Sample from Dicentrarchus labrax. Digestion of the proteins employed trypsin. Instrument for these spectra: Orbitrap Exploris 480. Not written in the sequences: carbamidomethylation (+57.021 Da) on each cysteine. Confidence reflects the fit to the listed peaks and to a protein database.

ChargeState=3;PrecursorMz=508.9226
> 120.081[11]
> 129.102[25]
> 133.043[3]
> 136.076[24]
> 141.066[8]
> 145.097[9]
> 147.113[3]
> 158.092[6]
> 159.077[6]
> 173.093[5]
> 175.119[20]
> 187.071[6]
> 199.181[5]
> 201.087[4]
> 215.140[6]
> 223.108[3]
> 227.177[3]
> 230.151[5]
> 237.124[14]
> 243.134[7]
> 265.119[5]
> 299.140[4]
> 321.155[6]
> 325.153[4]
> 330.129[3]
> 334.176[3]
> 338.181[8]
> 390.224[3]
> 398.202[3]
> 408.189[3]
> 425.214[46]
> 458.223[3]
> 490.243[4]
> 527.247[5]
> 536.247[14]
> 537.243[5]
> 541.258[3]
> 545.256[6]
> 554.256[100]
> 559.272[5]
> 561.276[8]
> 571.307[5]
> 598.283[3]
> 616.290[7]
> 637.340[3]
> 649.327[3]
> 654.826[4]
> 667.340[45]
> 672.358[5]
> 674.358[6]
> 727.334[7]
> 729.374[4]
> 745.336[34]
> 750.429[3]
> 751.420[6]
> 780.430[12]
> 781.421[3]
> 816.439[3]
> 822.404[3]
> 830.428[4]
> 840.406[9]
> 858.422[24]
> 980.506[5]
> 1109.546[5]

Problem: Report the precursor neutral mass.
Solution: In daltons, 1523.746, from (m/z − 1.00728) × 3.

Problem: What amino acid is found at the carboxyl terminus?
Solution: That is arginine (R).

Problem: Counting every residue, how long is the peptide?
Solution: Its length is 13 residues.

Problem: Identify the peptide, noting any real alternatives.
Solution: ADTKEAELLESYR (very high)

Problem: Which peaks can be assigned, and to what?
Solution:
  136.076 Y immonium
  158.092 y1-NH3
  159.077 a2
  175.119 y1
  187.071 b2
  199.181 int LL-CO
  215.140 int EL-CO
  227.177 int LL
  230.151 int TK
  243.134 int EL
  321.155 y2-NH3
  330.129 int EAE
  334.176 y5^2
  338.181 y2
  398.202 b4-H2O
  408.189 y3-NH3
  425.214 y3
  458.223 int KEAE
  527.247 b5-H2O
  536.247 y4-H2O
  545.256 b5
  554.256 y4
  598.283 b6-H2O
  616.290 b6
  649.327 y5-H2O
  667.340 y5
  745.336 b7
  780.430 y6
  830.428 a8
  840.406 b8-H2O
  858.422 b8
  980.506 y8
  1109.546 y9
Likely co-fragmented peptide: EAAALAWER [z=2] - b2 201.087, y3 490.243, y4 561.276, y5 674.358, y7 816.439